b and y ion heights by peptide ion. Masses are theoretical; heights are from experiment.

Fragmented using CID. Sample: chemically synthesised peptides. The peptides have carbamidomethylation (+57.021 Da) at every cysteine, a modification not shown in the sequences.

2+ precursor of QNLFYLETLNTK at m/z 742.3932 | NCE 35
243.109:9 "b2+"
356.193:17 "b3+"
362.203:22 "y3+"
475.287:17 "y4+"
503.261:13 "b4+"
576.335:52 "y5+"
621.342:9 "y10++"
666.325:9 "b5+"
705.378:74 "y6+"
779.409:4 "b6+"
818.462:96 "y7+"
908.451:9 "b7+"
981.525:100 "y8+"
1128.594:57 "y9+"
1241.678:17 "y10+"

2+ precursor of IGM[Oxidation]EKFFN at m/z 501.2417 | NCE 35
171.113:7 "b2+"
280.129:20 "y2+"
318.148:10 "b3+"
342.671:7 "y5++"
361.681:4 "b6++"
416.189:83 "y6++"
427.198:14 "y3+"
435.215:17 "b7++"
444.700:67 "y7++"
447.191:12 "b4+"
555.293:17 "y4+"
575.286:12 "b5+"
684.335:38 "y5+"
722.354:30 "b6+"
831.371:26 "y6+"
869.423:100 "b7+"
888.392:49 "y7+"

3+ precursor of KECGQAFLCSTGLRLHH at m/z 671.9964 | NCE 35
460.757:1 "y8++"
540.772:2 "y9++"
562.321:2 "y4+"
597.314:3 "y10++"
603.255:2 "b5+"
641.781:2 "b11++"
706.367:4 "y12++"
732.426:5 "y6+"
770.396:1 "y13++"
798.907:6 "y14++"
804.885:4 "b14++"
821.361:5 "b7+"
833.474:3 "y7+"
861.427:9 "b15++"
878.922:17 "y15++"
920.506:7 "y8+"
929.956:100 "b16++"
934.445:12 "b8+"
943.443:29 "y16++"
1080.537:3 "y9+"

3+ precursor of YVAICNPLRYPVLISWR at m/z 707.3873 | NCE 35
263.139:6 "b2+"
334.176:3 "b3+"
361.198:1 "y2+"
435.763:3 "y7++"
447.260:2 "b4+"
448.230:3 "y3+"
517.295:1 "y8++"
544.289:4 "b9++"
561.314:6 "y4+"
595.346:2 "y9++"
607.291:1 "b5+"
625.821:5 "b10++"
674.398:10 "y5+"
700.414:4 "y11++"
723.882:2 "b12++"
757.436:5 "y12++"
773.467:3 "y6+"
780.424:6 "b13++"
836.966:1 "b14++"
837.451:27 "y13++"
870.520:6 "y7+"
880.482:3 "b15++"
893.993:16 "y14++"
929.511:100 "y15++"
931.471:3 "b8+"
979.046:2 "y16++"
1033.583:3 "y8+"
1250.635:2 "b10+"

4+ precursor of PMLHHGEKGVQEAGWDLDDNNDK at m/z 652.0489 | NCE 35
229.101:3 "b2+"
262.140:2 "y2+"
360.643:1 "y6++"
376.183:2 "y3+"
401.687:1 "b7++"
417.185:12 "y7++"
448.556:2 "b12+++"
465.734:1 "b8++"
472.235:9 "b13+++"
474.699:6 "y8++"
479.243:1 "b4+"
490.226:6 "y4+"
491.242:4 "b14+++"
543.779:19 "b10++"
553.268:48 "b15+++"
567.739:12 "y9++"
591.611:100 "b16+++"
596.249:12 "y10++"
601.943:5 "y16+++"
605.253:19 "y5+"
607.809:8 "b11++"
616.302:9 "b5+"
629.305:21 "b17+++"
631.768:8 "y11++"
663.964:1 "y18+++"
667.648:27 "b18+++"
672.330:6 "b12++"
673.324:2 "b6+"
696.289:2 "y12++"
705.990:9 "b19+++"
707.848:22 "b13++"
709.651:3 "y19+++"
720.279:58 "y6+"
736.359:33 "b14++"
744.004:5 "b20+++"
755.337:3 "y20+++"
760.318:2 "y13++"
782.019:8 "b21+++"
793.032:5 "y21+++"
802.366:1 "b7+"
809.853:2 "y14++"
820.361:11 "b22+++"
829.399:21 "b15++"
833.364:21 "y7+"
836.712:3 "y22+++"
838.363:2 "y15++"
886.912:88 "b16++"
902.411:1 "y16++"
930.461:3 "b8+"
943.454:5 "b17++"
948.391:23 "y8+"
1000.968:1 "b18++"
1134.470:1 "y9+"
1191.491:2 "y10+"

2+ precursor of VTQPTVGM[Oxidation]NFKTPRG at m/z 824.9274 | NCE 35
329.193:13 "y3+"
430.241:15 "y4+"
558.336:4 "y5+"
561.790:2 "y10++"
610.311:2 "b11++"
626.351:7 "b6+"
660.840:100 "y12++"
683.372:7 "b7+"
705.404:4 "y6+"
724.869:13 "y13++"
775.393:17 "y14++"
787.411:4 "b14++"
966.483:4 "y8+"
1023.504:28 "y9+"
1091.519:2 "b10+"
1122.572:4 "y10+"
1219.614:7 "b11+"
1223.620:4 "y11+"
1320.673:48 "y12+"

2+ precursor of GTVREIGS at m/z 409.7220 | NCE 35
159.076:10 "b2+"
163.071:34 "y2+"
258.145:5 "b3+"
276.155:5 "y3+"
328.690:5 "b6++"
330.687:7 "y6++"
357.201:11 "b7++"
381.211:6 "y7++"
543.289:12 "b5+"
561.299:18 "y5+"
656.373:100 "b6+"
660.367:20 "y6+"
713.394:37 "b7+"

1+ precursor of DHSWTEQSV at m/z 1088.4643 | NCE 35
333.177:1 "y3+"
340.125:5 "b3+"
462.219:2 "y4+"
526.204:13 "b4+"
563.267:3 "y5+"
627.252:15 "b5+"
749.346:16 "y6+"
756.295:48 "b6+"
836.378:13 "y7+"
884.353:100 "b7+"
971.385:82 "b8+"
973.437:29 "y8+"

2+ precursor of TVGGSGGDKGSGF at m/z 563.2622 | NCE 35
166.086:1 "y1+"
201.123:12 "b2+"
223.108:5 "y2+"
258.145:3 "b3+"
310.140:1 "y3+"
315.166:2 "b4+"
367.161:2 "y4+"
402.198:3 "b5+"
406.183:2 "y9++"
434.693:2 "y10++"
463.204:18 "y11++"
480.723:4 "b12++"
495.256:6 "y5+"
512.738:6 "y12++"
516.241:2 "b7+"
610.283:3 "y6+"
631.268:2 "b8+"
667.305:7 "y7+"
724.326:20 "y8+"
759.363:7 "b9+"
811.358:9 "y9+"
816.385:4 "b10+"
868.380:6 "y10+"
903.417:11 "b11+"
925.401:100 "y11+"
960.438:6 "b12+"